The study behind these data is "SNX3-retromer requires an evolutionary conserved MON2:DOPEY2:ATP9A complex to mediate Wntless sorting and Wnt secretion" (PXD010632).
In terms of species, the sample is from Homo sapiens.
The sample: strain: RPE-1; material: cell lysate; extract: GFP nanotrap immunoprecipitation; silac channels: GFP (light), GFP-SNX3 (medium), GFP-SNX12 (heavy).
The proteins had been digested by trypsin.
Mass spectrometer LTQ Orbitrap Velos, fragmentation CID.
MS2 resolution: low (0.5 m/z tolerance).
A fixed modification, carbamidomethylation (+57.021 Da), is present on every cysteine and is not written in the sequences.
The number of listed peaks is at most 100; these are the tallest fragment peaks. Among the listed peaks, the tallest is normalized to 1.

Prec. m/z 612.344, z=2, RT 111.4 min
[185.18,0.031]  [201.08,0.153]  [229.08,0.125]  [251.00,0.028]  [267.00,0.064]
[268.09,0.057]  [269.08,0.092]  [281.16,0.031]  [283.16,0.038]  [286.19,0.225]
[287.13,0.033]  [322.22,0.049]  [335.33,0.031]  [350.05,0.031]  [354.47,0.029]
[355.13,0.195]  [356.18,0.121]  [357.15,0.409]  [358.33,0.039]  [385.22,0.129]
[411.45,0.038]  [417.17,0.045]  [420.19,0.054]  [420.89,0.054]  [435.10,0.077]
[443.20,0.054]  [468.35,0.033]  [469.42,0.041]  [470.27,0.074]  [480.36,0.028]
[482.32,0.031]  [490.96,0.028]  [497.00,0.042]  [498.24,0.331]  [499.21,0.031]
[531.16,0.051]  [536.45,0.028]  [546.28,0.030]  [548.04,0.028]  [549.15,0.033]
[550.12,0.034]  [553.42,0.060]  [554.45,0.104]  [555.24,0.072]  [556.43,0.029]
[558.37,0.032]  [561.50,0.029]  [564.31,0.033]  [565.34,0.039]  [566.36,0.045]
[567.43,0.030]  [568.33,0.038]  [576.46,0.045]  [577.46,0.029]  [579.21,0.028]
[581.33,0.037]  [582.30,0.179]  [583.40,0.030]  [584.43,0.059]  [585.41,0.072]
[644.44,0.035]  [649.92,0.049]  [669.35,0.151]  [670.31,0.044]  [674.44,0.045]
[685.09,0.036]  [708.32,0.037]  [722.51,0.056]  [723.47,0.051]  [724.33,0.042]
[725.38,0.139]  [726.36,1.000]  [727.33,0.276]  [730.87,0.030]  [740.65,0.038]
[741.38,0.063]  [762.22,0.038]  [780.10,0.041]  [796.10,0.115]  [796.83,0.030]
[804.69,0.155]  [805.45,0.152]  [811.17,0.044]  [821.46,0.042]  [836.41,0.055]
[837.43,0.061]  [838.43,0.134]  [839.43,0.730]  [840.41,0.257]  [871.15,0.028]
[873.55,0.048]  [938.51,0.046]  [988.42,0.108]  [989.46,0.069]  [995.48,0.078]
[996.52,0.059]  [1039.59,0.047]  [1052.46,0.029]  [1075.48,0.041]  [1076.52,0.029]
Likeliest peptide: DLGVLGSFIHR[Label:13C(6)15N(4)] - 0.99
Elemental formula: C49[13C]6H88N12[15N]4O15; Intensity explained: 53%; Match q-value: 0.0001; Source protein: Vacuolar protein sorting-associated protein 33A (VPS33A, Q96AX1); Organism: Homo sapiens; Neutral mass: 1222.673 Da; Order not shown by the fragments: D1-L2, F8-I9
Peak labels:
- y1, 185.18
- a2, 201.08
- b2, 229.08
- b3-17, 269.08
- b3, 286.19
- y2, 322.22
- a4, 357.15
- b4, 385.22
- b5, 498.24
- b5 13C, 499.21
- y4-18, 564.31
- y4, 582.30
- y4 13C, 583.40
- y5, 669.35
- y5 13C, 670.31
- y6-18, 708.32
- y6, 726.36
- y6 13C, 727.33
- y7-18, 821.46
- y7, 839.43
- y7 13C, 840.41
- y8, 938.51
- y9, 995.48
- y9 13C, 996.52
- b10, 1039.59